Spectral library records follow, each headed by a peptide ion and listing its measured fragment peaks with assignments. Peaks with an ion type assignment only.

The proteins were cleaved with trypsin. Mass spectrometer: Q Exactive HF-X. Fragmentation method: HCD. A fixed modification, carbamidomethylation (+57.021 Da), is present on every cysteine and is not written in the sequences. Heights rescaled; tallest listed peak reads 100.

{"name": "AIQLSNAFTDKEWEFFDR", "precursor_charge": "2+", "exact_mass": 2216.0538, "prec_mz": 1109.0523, "mz": [101.073,157.136,175.121,185.131,214.158,242.153,273.123,290.150,311.177,313.191,329.187,426.276,437.221,495.299,513.310,584.290,681.370,698.394,713.334,845.464,852.898,896.415,899.417,952.959,1007.982,1008.477,1016.988,1028.462,1100.543,1156.557,1271.585,1318.683,1372.635,1519.707,1590.745,1704.792,1791.828,1904.924], "intensity": [31,28,40,27,8,16,5,9,5,100,6,18,13,5,8,28,6,19,13,4,7,14,24,16,6,21,20,18,27,24,14,6,24,28,14,11,17,4], "assignment": ["imm Q","a2","y1","b2","IQ-CO internal","IQ internal","y2-NH3","y2","QLS-H2O internal","b3","QLS internal","b4","y3","b5-H2O","b5","y4","b7-NH3","b7","y5","b8","y13 2+","y14 2+","y6","y15 2+","y16-H2O 2+","y16-NH3 2+","y16 2+","y7","prec-NH3 2+","y8","y9","b12","y10","y11","y12","y13","y14","y15"]}
Confidence: 99%

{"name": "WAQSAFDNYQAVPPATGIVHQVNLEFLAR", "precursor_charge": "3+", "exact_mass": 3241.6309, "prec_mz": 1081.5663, "mz": [101.073,120.083,159.094,175.121,200.106,230.132,258.127,363.171,367.203,386.188,473.224,477.213,506.314,516.267,526.247,537.313,544.259,613.846,674.294,691.321,748.437,798.958,806.358,834.477,862.495,883.000,922.529,931.532,961.560,981.066,1016.585,1072.107,1083.466,1089.623,1162.153,1226.677,1265.536,1276.684,1282.565,1325.755,1350.228,1364.611,1381.641,1429.266,1495.871,1862.062], "intensity": [4,2,4,2,1,1,3,2,1,5,1,1,2,1,2,3,3,2,2,2,2,2,2,2,2,4,3,100,3,8,5,5,2,4,2,5,2,3,1,2,3,2,3,2,1,8], "assignment": ["imm Q","imm F","imm W","y1","AQ internal","a2","b2","YQA internal","PPAT internal","b3","b4","NYQA internal","y4","a5","b5-H2O","PPATGI internal","b5","y10 2+","b6-NH3","b6","y6","y14 2+","b7","y15 2+","y7","y16 2+","y17-H2O 2+","y17 2+","y8","y18 2+","y19 2+","y20-NH3 2+","b9","y9","y21 2+","y10","b11-NH3","y23 2+","b11","y11","y24 2+","b12-NH3","b12","y26 2+","y13","y17"]}
Confidence: 99%

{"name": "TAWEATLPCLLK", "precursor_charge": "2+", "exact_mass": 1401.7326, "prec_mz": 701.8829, "mz": [129.104,145.100,147.115,159.094,173.095,359.176,488.220,630.373,743.460,844.510,915.545,1044.589], "intensity": [21,19,25,100,18,14,13,64,17,32,53,33], "assignment": ["y1-H2O","a2","y1","imm W","b2","b3","b4","y5","y6","y7","y8","y9"]}
Confidence: 99%

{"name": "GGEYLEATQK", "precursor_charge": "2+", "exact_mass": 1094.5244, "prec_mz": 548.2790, "mz": [101.073,102.057,115.052,129.104,130.088,136.078,147.115,187.074,212.107,216.102,230.115,243.137,244.096,249.162,257.165,258.149,265.124,275.175,277.159,293.117,376.225,379.168,407.160,447.263,558.297,576.307,689.394,852.458], "intensity": [31,59,58,21,11,78,25,12,9,10,13,11,74,17,10,18,11,18,10,16,32,20,15,49,22,100,98,64], "assignment": ["imm Q","imm E","b2","y1-H2O","y1-NH3","imm Y","y1","GE internal","TQ-H2O internal","a3","TQ internal","LE internal","b3","YL-CO internal","y2-H2O","y2-NH3","EY-CO internal","y2","YL internal","EY internal","y3","a4","b4","y4","y5-H2O","y5","y6","y7"]}
Confidence: 99%

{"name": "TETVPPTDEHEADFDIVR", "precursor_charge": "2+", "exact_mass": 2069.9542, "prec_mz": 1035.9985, "mz": [175.121,203.106,231.101,314.139,332.150,387.277,403.225,411.194,413.209,431.220,510.266,540.237,649.377,772.365,811.887,820.893,835.441,870.428,920.950,964.484,1026.999,1101.544,1230.594,1543.724,1640.778], "intensity": [3,2,8,16,16,4,2,4,10,2,1,1,5,3,3,100,2,3,1,1,2,2,2,5,20], "assignment": ["y1","a2","b2","b3-H2O","b3","y3","a4","PPTD internal","b4-H2O","b4","b5-H2O","PPTDE internal","y5","y13 2+","y14-H2O 2+","y14 2+","y7","y15 2+","y16 2+","y8","prec-H2O 2+","y9","y10","y13","y14"]}
Confidence: 99%